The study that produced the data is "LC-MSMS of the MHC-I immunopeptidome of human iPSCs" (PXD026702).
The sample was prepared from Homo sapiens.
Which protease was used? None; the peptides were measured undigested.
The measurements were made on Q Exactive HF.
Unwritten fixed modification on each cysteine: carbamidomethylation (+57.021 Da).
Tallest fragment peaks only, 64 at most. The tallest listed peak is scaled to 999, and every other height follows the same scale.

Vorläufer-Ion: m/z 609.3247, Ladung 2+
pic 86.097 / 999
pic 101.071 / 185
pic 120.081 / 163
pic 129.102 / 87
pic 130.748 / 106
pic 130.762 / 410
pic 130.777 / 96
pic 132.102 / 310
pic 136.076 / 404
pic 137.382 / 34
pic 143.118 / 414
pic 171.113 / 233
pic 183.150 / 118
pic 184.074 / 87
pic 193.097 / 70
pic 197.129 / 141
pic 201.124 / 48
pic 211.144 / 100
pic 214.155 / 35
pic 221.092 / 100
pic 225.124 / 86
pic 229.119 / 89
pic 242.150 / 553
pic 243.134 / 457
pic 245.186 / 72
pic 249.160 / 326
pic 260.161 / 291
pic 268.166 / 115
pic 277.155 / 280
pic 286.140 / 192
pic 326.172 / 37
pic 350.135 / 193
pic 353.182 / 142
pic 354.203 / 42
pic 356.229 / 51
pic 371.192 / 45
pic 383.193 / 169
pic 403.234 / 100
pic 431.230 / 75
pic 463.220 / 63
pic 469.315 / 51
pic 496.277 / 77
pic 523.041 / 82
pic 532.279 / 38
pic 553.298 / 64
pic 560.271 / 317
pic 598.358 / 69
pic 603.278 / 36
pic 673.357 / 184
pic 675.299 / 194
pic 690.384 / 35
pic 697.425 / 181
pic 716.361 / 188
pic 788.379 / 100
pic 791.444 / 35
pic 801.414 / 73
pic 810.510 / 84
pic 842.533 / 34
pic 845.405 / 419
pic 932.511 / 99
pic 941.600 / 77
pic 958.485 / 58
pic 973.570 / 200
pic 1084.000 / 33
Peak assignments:
132.102 → y1
260.161 → y2
932.511 → y8
171.113 → b2
286.140 → b3
383.193 → b4
496.277 → b5
553.298 → b6
716.361 → b7
845.405 → b8
958.485 → b9
242.150 → y2-H2O
243.134 → y2-NH3
143.118 → a2
183.150 → int PL-CO
193.097 → int GY-CO
201.124 → int LD-CO
211.144 → int PL
221.092 → int GY
229.119 → int LD
268.166 → int PLG
326.172 → int LDP
350.135 → int GYE
353.182 → int EIQ-H2O
371.192 → int EIQ
431.230 → int PLGY
463.220 → int LGYE
560.271 → int PLGYE
673.357 → int PLGYEI
86.097 → imm(L/I)
101.071 → imm(Q)
136.076 → imm(Y)
Sequences that fit: {"GLDPLGYEIQL": "very strong"}
Calculated mass: 1216.6340 Da
Mass error: +0.7 ppm
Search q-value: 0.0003
Protein match: Nuclear pore complex protein Nup107 (NUP107, P57740)
Species: Homo sapiens
Neutral mass: 1216.635 Da